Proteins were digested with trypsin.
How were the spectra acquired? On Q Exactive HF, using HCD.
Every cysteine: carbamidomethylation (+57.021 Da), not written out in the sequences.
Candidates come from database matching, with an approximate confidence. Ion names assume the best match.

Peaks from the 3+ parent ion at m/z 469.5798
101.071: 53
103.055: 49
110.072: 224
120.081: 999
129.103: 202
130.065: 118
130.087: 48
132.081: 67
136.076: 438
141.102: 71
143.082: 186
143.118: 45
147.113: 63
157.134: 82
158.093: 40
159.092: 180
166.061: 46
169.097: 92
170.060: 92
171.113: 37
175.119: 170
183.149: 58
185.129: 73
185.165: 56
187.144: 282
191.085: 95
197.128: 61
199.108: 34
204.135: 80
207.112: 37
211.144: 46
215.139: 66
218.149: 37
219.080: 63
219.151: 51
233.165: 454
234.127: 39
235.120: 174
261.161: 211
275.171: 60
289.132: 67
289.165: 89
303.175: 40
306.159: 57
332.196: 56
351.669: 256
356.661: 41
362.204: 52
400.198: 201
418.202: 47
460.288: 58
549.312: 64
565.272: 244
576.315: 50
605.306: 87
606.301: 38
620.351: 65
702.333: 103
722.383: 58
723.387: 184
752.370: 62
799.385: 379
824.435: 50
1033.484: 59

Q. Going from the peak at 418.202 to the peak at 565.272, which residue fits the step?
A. Observed difference: 147.070. Matching residue: phenylalanine (F). Residue mass: 147.068.

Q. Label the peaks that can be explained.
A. imm H 110.072; imm F 120.081; imm Y 136.076; int LA-28 157.134; y1-17 158.093; y1 175.119; int LA 185.129; a2 233.165; int PH 235.120; b2 261.161; y2 289.165; int FLA 332.196; y5^2 351.669; y6^2 400.198; y3 418.202; y4 565.272; y5 702.333; y6 799.385; b7-18 824.435; y8 1033.484

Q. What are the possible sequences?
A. LFLAYPHFENR, 99%

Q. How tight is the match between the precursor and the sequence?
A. The mass error is +2.3 ppm, as the calculated m/z is 469.5787.

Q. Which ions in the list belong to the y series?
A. y1, y2, y3, y4, y5, y6 and y8.